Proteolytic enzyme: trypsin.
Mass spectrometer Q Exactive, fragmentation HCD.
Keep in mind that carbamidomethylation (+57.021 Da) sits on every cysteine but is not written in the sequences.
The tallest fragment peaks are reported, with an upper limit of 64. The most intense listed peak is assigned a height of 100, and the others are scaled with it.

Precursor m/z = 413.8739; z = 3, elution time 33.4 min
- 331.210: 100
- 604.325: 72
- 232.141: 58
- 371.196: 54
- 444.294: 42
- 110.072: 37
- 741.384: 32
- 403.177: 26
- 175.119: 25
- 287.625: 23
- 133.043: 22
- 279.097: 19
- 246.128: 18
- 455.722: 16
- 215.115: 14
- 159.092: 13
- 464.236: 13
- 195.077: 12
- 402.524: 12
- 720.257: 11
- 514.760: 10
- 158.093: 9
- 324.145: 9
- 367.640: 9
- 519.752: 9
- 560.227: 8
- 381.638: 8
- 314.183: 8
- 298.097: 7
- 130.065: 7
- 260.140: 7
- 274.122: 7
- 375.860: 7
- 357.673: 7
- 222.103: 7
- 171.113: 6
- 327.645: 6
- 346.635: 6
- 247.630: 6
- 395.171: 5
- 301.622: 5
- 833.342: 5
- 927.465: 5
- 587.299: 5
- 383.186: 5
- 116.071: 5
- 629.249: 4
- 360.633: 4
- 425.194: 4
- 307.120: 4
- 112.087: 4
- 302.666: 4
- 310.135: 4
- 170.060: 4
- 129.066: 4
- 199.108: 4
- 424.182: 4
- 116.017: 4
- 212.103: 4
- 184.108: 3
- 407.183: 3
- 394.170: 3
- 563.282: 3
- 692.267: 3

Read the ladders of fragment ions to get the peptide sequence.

Precursor record: m/z 413.8739 | charge 3+ | neutral mass 1238.600 Da.

For the y series, read from the C-terminus and start from water plus a proton (19.018):
y1 175.119: +156.101 = R
y2 232.141: +57.022 = G
y3 331.210: +99.069 = V
y4 444.294: +113.084 = L/I
y5 604.325: +160.031 = C(+57.02)
y6 741.384: +137.059 = H
y7 927.465: +186.081 = W
What is left from the last y ion to MH+: 312.14 = an unassigned stretch

These steps get as far as [gap 312.14]WHCLVGR, leaving the gaps open. I and L are not distinguished.

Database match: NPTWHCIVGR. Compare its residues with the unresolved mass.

Gap 312.14 -> NPT (312.143)
Total: 1238.598 Da calculated, 1238.600 Da from the precursor.

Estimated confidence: 99%
What each peak is: 175.12 y1, 232.14 y2, 331.21 y3, 444.29 y4, 604.33 y5, 302.67 y5++, 741.38 y6, 371.20 y6++, 927.47 y7, 464.24 y7++, 514.76 y8++, 563.28 y9++, 375.86 y9+++, 212.10 b2, 158.09 y1-NH3, 215.12 y2-NH3, 314.18 y3-NH3, 587.30 y5-NH3, 455.72 y7-NH3++, 195.08 b2-NH3, 310.14 b5-NH3++, 184.11 a2, 171.11 PT-CO internal, 199.11 PT internal, 246.13 CI-CO internal, 274.12 CI internal, 298.10 HC internal, 324.15 WH internal, 407.18 TWH-H2O internal, 425.19 TWH internal, 110.07 imm. H, 112.09 imm. R-NH3, 133.04 imm. C(cam), 159.09 imm. W